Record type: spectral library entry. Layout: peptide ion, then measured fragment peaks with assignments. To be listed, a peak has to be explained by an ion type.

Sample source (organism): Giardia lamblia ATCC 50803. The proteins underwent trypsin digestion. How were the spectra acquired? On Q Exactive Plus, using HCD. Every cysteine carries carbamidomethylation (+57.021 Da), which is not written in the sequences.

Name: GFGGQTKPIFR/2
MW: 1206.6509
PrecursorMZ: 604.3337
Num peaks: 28
84.045 21 immonium Q-NH3
84.081 15 immonium K-NH3
86.097 38 immonium L/I
101.071 12 immonium Q
120.081 31 immonium F
175.119 58 y1+
177.102 64 a2+
205.097 26 b2+
243.110 11 internal-GGQ
262.119 11 b3+
322.188 10 y2+
344.158 7 internal-GGQT
436.263 9 y7-H2O++
436.755 9 y7-NH3++
473.776 19 y8++
493.283 7 y9-H2O++
493.779 8 y9-NH3++
502.288 61 y9++
530.232 6 b6-H2O+
532.324 100 y4+
575.824 16 y10++
595.820 20 precursor-NH3++
660.419 29 y5+
761.466 47 y6+
889.530 9 y7+
946.548 8 y8+
986.542 6 y9-NH3+
1003.568 33 y9+
Confidence in the match: secure

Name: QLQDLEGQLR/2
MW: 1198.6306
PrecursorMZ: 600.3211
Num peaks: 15
84.045 10 immonium E-H2O
86.097 36 immonium L/I
88.040 2 immonium D
101.071 7 a1+
102.055 11 immonium E
158.092 2 y1-NH3+
175.119 26 y1+
214.154 3 a2+
224.139 2 b2-H2O+
242.150 3 b2+
271.176 3 y2-NH3+
288.203 100 y2+
473.285 3 y4+
602.326 4 y5+
830.431 2 y7+
Confidence in the match: probable

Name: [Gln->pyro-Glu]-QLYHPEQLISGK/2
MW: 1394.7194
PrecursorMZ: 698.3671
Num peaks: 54
101.071 4 immonium Q
101.108 2 immonium K
110.072 87 immonium H
129.102 26 y1-H2O+
130.086 11 y1-NH3+
136.076 20 immonium Y
147.113 21 y1+
173.129 1 internal-IS-CO
186.124 9 y2-H2O+
187.107 3 y2-NH3+
197.129 2 a2+
201.124 3 internal-IS
204.134 33 y2+
227.103 2 internal-PE
235.119 3 internal-HP
242.150 1 internal-QL
273.132 9 internal-YH-CO
273.157 3 y3-H2O+
291.166 71 y3+
301.128 6 internal-YH
355.161 11 internal-PEQ
404.250 14 y4+
436.247 4 y8++
440.202 2 b7++
468.245 18 internal-PEQL
492.221 2 internal-HPEQ
495.772 7 y9-H2O++
497.251 63 a4+
504.777 19 y9++
517.334 8 y5+
525.246 57 b4+
581.330 10 internal-PEQLI
586.309 3 y10++
627.380 1 y6-H2O+
628.371 3 y6-NH3+
645.395 6 y6+
668.364 5 internal-PEQLIS
689.362 4 precursor-H2O++
723.348 1 a6+
751.340 7 b6+
774.437 5 y7+
851.406 3 a7+
853.479 4 y8-H2O+
871.488 100 y8+
879.398 28 b7+
964.490 7 a8+
992.483 35 b8+
1008.552 4 y9+
1077.575 4 a9+
1105.568 20 b9+
1174.589 7 b10-H2O+
1192.607 4 b10+
1231.607 2 b11-H2O+
1249.616 4 b11+
Confidence in the match: secure